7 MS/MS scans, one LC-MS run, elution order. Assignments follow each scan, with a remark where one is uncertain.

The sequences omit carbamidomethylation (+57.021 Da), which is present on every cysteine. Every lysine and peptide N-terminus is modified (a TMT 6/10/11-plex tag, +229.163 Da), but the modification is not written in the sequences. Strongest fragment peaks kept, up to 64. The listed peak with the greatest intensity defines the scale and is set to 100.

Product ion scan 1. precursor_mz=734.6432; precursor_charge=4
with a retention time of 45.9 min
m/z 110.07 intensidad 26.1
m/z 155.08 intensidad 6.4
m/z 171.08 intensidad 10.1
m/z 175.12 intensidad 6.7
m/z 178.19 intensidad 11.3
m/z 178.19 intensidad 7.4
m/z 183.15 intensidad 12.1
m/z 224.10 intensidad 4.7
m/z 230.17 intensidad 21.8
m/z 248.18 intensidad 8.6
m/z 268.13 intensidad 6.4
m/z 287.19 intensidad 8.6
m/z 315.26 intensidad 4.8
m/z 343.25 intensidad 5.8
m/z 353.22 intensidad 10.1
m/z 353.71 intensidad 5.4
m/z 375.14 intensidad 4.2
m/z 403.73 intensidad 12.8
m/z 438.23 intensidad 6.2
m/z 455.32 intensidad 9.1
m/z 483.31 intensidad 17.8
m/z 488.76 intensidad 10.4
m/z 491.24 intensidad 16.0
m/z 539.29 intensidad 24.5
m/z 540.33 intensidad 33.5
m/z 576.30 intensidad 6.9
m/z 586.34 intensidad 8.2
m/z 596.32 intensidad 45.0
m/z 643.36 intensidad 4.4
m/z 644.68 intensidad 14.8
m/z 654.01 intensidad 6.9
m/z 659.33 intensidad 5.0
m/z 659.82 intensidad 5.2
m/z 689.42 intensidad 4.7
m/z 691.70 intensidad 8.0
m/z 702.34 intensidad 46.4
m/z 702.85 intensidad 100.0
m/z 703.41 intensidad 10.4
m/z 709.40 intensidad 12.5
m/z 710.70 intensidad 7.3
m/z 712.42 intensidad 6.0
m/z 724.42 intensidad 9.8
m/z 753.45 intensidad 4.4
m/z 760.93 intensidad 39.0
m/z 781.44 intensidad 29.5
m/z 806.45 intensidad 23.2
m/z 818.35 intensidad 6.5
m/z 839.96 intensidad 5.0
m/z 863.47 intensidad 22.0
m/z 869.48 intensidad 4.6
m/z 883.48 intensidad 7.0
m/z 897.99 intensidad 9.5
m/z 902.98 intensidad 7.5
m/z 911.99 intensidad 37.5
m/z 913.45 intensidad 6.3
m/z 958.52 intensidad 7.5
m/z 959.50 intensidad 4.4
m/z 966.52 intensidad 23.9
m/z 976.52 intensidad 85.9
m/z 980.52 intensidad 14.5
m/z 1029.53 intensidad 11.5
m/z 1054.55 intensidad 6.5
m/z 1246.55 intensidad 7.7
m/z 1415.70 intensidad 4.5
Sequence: GPVGPSGPP[Oxidation]GKDGTSGHP[Oxidation]GPIGPP[Oxidation]GPR
Estimated confidence: favoured
Precursor neutral mass: 2934.544 Da
Peak labels:
  110.07 imm(H)
  155.08 GP internal
  171.08 P[Oxidation]G internal
  175.12 y1
  230.17 cleaved tag
  268.13 GPP[Oxidation] internal
  287.19 b1
  403.73 y8(2+)
  438.23 PVGPS internal
  455.32 a3
  483.31 b3
  488.76 y10(2+)
  539.29 y5
  540.33 b4
  596.32 y6
  643.36 P[Oxidation]GKD internal
  654.01 b17(3+)
  691.70 b18(3+)
  703.41 b11(2+)
  709.40 y7
  710.70 b19(3+)
  724.42 b6
  753.45 a7
  760.93 b12(2+)
  781.44 b7
  806.45 y8
  839.96 b14(2+)
  863.47 y9
  883.48 b15(2+)
  902.98 b16-H2O(2+)
  911.99 b16(2+)
  959.50 y10-NH3
  976.52 y10
  980.52 b17(2+)
  1029.53 y19(2+)
  1415.70 y15

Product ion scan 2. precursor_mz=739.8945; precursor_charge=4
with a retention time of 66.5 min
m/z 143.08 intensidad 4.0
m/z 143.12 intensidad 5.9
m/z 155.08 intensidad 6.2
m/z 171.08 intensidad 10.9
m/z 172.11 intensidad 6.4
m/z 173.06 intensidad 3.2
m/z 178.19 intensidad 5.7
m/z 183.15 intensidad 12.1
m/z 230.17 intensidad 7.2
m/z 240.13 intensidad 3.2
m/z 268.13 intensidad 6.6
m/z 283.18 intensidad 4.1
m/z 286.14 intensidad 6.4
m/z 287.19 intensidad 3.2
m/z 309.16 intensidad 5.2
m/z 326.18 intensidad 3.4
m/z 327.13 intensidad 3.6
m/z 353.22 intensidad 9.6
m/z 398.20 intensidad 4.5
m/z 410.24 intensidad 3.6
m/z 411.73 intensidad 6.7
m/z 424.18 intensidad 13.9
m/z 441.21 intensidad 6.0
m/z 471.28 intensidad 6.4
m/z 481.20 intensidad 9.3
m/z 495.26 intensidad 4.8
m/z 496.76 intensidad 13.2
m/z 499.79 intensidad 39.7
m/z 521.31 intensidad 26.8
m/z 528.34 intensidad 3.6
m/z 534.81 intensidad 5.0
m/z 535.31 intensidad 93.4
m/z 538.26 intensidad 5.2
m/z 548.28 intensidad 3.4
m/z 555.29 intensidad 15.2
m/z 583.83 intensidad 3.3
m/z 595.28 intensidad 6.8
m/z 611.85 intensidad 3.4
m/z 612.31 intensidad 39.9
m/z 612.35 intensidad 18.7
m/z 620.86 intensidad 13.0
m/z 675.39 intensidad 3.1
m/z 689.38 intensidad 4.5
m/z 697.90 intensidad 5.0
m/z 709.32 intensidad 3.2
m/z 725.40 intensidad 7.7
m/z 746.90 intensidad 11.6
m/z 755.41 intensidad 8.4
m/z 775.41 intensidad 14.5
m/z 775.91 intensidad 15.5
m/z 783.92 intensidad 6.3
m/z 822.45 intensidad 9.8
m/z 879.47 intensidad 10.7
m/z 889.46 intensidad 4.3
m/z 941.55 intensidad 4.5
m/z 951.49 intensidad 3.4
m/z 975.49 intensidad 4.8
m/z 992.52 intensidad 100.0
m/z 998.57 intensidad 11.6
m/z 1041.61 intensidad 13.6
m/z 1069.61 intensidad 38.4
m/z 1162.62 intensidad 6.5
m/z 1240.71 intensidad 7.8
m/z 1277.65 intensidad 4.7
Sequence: GP[Oxidation]P[Oxidation]GP[Oxidation]VGPSGKDGANGIP[Oxidation]GPIGPP[Oxidation]GP[Oxidation]R
Estimated confidence: outside chance
Competing matches: GP[Oxidation]P[Oxidation]GPVGP[Oxidation]SGKDGANGIP[Oxidation]GPIGPP[Oxidation]GP[Oxidation]R, outside chance; GPP[Oxidation]GP[Oxidation]VGP[Oxidation]SGKDGANGIP[Oxidation]GPIGPP[Oxidation]GP[Oxidation]R, outside chance
Precursor neutral mass: 2955.549 Da
Peak labels (top candidate):
  230.17 cleaved tag
  268.13 P[Oxidation]GP internal
  287.19 b1
  398.20 NGIP[Oxidation] internal
  411.73 y8(2+)
  441.21 y4-NH3
  496.76 y10(2+)
  538.26 y5-NH3
  555.29 y5
  595.28 y6-NH3
  612.31 y6
  725.40 y7
  822.45 y8
  879.47 y9
  889.46 b15-NH3(2+)
  975.49 y10-NH3
  992.52 y10
  1162.62 y12

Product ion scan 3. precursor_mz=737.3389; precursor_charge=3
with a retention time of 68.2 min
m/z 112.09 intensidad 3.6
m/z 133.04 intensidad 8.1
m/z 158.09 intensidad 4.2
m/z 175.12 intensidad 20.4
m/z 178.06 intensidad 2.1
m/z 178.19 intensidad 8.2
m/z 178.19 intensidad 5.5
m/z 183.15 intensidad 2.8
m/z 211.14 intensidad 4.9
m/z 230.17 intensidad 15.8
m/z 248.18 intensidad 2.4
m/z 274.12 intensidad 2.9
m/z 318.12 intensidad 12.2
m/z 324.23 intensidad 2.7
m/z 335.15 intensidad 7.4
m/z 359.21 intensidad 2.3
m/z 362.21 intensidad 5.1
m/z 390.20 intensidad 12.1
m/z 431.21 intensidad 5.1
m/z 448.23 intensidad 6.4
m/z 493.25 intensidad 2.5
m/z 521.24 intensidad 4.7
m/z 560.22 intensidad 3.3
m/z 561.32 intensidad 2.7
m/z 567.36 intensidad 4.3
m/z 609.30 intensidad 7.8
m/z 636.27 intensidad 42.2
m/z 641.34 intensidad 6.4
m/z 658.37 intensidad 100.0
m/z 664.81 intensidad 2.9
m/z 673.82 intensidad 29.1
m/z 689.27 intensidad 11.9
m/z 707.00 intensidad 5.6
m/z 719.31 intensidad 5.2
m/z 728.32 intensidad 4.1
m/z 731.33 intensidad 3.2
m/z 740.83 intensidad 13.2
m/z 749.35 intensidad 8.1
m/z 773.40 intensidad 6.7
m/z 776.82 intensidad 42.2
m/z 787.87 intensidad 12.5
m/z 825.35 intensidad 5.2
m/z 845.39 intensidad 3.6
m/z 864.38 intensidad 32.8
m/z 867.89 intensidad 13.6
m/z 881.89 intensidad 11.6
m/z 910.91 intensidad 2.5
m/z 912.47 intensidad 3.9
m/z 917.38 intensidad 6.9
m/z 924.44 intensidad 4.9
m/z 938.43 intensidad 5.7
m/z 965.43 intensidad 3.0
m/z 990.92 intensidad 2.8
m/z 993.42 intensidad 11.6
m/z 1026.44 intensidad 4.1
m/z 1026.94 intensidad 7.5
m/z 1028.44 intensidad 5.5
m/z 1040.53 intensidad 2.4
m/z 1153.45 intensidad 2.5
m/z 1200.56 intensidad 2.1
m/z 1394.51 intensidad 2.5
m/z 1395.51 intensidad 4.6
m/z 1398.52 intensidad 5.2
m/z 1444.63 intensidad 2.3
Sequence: CMDIDECQRDPLLCR
Estimated confidence: secure
Error: -0.1 ppm; Bond coverage: 13 of 14; Precursor neutral mass: 2208.995 Da
Peak labels:
  112.09 imm(R-NH3)
  133.04 imm(C(cam))
  158.09 y1-NH3
  175.12 y1
  183.15 PL-CO internal
  211.14 PL internal
  230.17 cleaved tag
  274.12 LC internal
  318.12 y2-NH3
  324.23 PLL internal
  335.15 y2
  362.21 a1
  390.20 b1
  431.21 y3-NH3
  448.23 y3
  493.25 a2
  521.24 b2
  560.22 CQRD internal
  561.32 y4
  609.30 y9(2+)
  636.27 b3
  641.34 y5-NH3
  658.37 y5
  664.81 y10-H2O(2+)
  673.82 y10(2+)
  719.31 b9(2+)
  731.33 y11(2+)
  749.35 b4
  773.40 y6
  776.82 b10(2+)
  787.87 y12(2+)
  825.35 b11(2+)
  845.39 y13(2+)
  864.38 b5
  881.89 b12(2+)
  910.91 y14(2+)
  912.47 y7-NH3
  938.43 b13(2+)
  965.43 a6
  993.42 b6
  1040.53 y8-NH3
  1153.45 b7
  1200.56 y9-NH3
  1444.63 y11-NH3

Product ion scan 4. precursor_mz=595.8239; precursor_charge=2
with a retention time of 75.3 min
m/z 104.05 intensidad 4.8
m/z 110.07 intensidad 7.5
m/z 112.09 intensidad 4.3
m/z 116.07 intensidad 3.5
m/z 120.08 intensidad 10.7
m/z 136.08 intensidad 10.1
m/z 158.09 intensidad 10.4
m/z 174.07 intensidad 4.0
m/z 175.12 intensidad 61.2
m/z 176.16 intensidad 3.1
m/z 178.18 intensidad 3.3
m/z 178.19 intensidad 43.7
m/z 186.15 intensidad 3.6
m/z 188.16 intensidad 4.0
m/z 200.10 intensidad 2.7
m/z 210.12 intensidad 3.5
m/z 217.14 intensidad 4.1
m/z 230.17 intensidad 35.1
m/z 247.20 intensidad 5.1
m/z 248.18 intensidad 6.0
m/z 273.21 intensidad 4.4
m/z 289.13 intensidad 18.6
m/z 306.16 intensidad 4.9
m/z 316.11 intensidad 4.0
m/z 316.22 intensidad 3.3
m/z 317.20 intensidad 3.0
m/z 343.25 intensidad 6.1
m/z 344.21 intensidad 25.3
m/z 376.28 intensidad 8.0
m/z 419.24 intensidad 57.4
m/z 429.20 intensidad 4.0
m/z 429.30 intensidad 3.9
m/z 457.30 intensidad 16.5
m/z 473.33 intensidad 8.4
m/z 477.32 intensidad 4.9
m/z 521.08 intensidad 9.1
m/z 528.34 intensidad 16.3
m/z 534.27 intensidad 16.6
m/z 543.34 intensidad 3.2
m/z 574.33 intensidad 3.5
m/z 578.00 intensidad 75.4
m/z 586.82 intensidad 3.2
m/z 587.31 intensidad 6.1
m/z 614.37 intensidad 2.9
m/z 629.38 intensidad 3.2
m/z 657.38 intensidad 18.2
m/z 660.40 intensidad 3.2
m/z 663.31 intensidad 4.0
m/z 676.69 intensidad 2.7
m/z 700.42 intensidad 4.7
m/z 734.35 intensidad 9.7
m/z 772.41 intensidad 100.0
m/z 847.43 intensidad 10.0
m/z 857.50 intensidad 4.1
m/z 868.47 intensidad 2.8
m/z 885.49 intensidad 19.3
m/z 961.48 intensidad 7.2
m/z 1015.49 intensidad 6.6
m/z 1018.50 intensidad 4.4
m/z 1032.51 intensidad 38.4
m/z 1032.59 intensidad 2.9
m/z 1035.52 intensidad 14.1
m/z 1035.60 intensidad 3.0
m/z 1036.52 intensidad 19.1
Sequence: NLAEDIMR
Estimated confidence: secure
Error: +0.4 ppm; Bond coverage: 7 of 7; Precursor neutral mass: 1189.633 Da
Peak labels:
  104.05 imm(M)
  112.09 imm(R-NH3)
  158.09 y1-NH3
  175.12 y1
  230.17 cleaved tag
  289.13 y2-NH3
  306.16 y2
  316.11 AED internal
  316.22 a1
  344.21 b1
  419.24 y3
  429.20 LAED internal
  429.30 a2
  457.30 b2
  528.34 b3
  534.27 y4
  586.82 p-H2O(2+)
  587.31 p-NH3(2+)
  629.38 a4
  657.38 b4
  663.31 y5
  734.35 y6
  772.41 b5
  847.43 y7
  857.50 a6
  868.47 b6-NH3
  885.49 b6

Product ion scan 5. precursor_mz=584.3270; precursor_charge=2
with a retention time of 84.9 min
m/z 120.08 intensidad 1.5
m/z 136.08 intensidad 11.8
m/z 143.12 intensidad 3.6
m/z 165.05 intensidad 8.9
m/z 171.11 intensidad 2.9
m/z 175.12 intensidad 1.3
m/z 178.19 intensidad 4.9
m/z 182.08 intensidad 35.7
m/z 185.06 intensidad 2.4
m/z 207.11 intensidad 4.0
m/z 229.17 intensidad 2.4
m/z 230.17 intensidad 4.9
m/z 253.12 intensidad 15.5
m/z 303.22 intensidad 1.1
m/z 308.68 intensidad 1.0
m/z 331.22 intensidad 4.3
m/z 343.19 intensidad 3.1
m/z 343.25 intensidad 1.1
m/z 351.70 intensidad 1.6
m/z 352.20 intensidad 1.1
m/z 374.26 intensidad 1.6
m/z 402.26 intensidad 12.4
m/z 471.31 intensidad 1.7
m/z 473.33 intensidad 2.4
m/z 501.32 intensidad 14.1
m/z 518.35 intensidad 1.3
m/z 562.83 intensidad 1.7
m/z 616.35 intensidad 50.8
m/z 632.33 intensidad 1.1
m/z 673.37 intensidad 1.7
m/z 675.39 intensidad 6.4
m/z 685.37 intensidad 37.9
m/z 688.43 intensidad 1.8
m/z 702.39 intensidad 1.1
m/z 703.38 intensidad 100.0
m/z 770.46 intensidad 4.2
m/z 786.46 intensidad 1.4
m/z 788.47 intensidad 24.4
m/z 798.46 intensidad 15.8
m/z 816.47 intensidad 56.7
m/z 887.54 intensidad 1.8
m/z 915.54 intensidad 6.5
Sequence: TAVDSLVAY
Estimated confidence: secure
Error: +0.7 ppm; Bond coverage: 8 of 8; Precursor neutral mass: 1166.639 Da
Peak labels:
  136.08 imm(Y)
  143.12 AV-CO internal
  171.11 AV internal
  182.08 y1
  230.17 cleaved tag
  253.12 y2
  303.22 a1
  331.22 b1
  374.26 a2
  402.26 b2
  473.33 a3
  501.32 b3
  616.35 b4
  675.39 a5
  685.37 b5-H2O
  703.38 b5
  788.47 a6
  798.46 b6-H2O
  816.47 b6
  887.54 a7
  915.54 b7

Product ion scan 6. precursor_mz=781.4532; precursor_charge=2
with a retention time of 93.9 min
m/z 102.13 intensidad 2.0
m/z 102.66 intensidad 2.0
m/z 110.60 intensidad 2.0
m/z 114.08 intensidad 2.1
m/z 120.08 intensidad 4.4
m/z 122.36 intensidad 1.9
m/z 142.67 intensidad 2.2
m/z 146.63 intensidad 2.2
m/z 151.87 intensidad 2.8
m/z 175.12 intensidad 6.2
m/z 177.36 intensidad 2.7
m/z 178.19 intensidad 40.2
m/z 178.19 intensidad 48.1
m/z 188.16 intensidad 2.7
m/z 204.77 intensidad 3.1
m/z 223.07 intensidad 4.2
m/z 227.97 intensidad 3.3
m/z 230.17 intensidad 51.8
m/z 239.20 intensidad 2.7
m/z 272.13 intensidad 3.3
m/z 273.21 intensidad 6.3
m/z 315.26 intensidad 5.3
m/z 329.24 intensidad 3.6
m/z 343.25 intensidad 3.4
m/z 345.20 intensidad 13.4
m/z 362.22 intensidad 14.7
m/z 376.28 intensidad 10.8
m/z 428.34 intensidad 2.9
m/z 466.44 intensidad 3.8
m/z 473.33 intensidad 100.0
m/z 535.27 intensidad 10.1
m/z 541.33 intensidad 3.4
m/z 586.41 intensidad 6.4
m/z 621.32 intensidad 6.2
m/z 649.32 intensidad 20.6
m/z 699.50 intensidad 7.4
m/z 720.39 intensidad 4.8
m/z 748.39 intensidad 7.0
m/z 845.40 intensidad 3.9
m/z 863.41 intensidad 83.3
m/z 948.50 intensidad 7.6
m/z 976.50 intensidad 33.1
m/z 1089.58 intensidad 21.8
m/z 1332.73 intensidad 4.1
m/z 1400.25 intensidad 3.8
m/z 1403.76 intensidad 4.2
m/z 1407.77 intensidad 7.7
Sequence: DW[Trp->Kynurenin]NVDLIPK
Estimated confidence: probable
Error: +0.1 ppm; Bond coverage: 8 of 8; Precursor neutral mass: 1560.892 Da
Peak labels:
  230.17 cleaved tag
  345.20 b1
  376.28 y1
  473.33 y2
  535.27 b2
  586.41 y3
  621.32 a3
  649.32 b3
  699.50 y4
  720.39 a4
  748.39 b4
  845.40 b5-H2O
  863.41 b5
  948.50 a6
  976.50 b6
  1089.58 b7

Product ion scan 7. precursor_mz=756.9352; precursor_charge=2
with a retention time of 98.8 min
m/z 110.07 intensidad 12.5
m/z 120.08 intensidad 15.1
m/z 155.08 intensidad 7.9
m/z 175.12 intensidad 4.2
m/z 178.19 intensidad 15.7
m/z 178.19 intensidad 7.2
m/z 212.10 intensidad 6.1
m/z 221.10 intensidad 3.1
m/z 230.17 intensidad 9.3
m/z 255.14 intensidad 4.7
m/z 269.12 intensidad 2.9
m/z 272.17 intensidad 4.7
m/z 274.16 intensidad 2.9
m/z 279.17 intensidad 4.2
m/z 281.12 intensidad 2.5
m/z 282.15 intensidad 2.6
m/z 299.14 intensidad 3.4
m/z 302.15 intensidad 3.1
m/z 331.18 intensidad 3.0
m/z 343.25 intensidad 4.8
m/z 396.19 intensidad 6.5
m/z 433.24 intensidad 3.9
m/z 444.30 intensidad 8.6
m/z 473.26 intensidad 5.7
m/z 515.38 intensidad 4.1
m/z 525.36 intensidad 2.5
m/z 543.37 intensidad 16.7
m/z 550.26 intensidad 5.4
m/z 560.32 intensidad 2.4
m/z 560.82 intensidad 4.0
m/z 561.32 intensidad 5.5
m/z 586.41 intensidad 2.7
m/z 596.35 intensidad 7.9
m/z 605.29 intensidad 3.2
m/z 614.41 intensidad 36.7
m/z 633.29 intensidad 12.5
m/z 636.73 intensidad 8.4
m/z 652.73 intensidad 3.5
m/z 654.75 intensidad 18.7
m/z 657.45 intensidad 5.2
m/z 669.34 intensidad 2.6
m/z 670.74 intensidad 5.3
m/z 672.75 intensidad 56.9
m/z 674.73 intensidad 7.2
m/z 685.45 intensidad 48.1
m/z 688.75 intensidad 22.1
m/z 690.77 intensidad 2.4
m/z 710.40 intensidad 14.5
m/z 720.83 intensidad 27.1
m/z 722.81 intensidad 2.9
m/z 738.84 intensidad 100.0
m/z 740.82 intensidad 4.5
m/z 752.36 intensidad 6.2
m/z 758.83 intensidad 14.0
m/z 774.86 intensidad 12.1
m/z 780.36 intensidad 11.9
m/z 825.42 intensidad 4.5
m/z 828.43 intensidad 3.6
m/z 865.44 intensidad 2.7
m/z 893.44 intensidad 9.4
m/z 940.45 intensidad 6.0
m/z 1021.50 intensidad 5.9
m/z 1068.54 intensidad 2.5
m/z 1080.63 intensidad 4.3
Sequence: LTVAAPPSGGPGFL
Estimated confidence: secure
Error: +0.5 ppm; Bond coverage: 7 of 13; Precursor neutral mass: 1511.856 Da
Peak labels:
  120.08 imm(F)
  212.10 GGP internal
  230.17 cleaved tag
  269.12 GGPG internal
  279.17 y2
  282.15 PPS internal
  299.14 PSGG internal
  302.15 PGF internal
  343.25 b1
  396.19 PPSGG internal
  433.24 y4
  444.30 b2
  515.38 a3
  525.36 b3-H2O
  543.37 b3
  586.41 a4
  614.41 b4
  657.45 a5
  685.45 b5
  828.43 y9
  1080.63 b10

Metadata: The sample material stems from Homo sapiens. The study examines how exposure to conventional glucose-based peritoneal dialysis fluid changes the proteome of peritoneal vascular endothelium. Omental arterioles were micro-dissected from biopsies of children on peritoneal dialysis and of age-matched controls with normal renal function, then compared by TMT multiplexed proteomics; a parallel in vitro endothelial cell model tested dialysis fluid with and without alanyl-glutamine. The enzyme used for digestion was trypsin. Spectra from Q Exactive, fragmentation method HCD.